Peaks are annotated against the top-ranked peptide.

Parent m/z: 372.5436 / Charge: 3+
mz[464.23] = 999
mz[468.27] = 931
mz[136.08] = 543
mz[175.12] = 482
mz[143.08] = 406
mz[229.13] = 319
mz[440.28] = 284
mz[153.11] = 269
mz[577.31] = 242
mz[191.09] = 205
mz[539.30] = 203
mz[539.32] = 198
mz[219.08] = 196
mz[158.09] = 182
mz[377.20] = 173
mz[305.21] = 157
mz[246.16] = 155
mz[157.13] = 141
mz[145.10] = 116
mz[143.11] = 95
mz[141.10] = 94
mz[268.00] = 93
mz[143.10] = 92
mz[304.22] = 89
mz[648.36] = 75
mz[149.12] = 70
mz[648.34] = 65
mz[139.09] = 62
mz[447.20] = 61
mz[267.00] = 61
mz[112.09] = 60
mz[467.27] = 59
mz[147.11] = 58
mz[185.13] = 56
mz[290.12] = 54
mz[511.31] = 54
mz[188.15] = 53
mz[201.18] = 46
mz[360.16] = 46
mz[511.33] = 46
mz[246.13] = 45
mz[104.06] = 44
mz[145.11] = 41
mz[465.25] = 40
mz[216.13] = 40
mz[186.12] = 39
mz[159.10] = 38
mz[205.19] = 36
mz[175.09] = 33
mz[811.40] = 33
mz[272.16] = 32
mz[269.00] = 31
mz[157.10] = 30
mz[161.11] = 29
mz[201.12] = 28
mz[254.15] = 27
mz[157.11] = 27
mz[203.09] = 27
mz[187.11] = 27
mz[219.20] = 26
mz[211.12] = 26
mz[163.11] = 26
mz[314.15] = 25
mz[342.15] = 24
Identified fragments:
175.12	y1 +R
246.16	y2 +A
377.20	y3 +M
464.23	y4 +S
577.31	y5 +I
648.36	y6 +A
468.27	b1 +[iTRAQ8plex]-Y
539.32	b2 +A
157.11	y1-H2O
158.09	y1-NH3
229.13	y2-NH3
360.16	y3-NH3
447.20	y4-NH3
440.28	a1
511.33	a2
157.13	int. AI-CO
175.09	int. MA-CO
185.13	int. AI
191.09	int. SM-CO
201.12	int. IS
203.09	int. MA
219.08	int. SM
254.15	int. AIS-H2O
272.16	int. AIS
290.12	int. SMA
104.06	immonium M
112.09	immonium R-NH3
136.08	immonium Y
305.21	whole tag
Potential peptides: {"[iTRAQ8plex]-YAISMAR": 0.99}
Chemical formula: C42[13C]7H82N13[15N]O13S; Share of listed intensity explained: 70%; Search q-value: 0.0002; Source protein: Lymphocyte cytosolic protein 1 (LCP1, A0ABI7ZKA3); Residues: 709-715; Species: Felis catus; Measured neutral mass: 1114.609 Da; Residues the ladder does not order: none

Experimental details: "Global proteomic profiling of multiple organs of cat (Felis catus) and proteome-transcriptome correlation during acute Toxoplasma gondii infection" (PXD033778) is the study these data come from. Organism: Felis catus. Sample conditions: time: 7 days post-infection. The protease here was trypsin. Instrument used: TripleTOF 5600.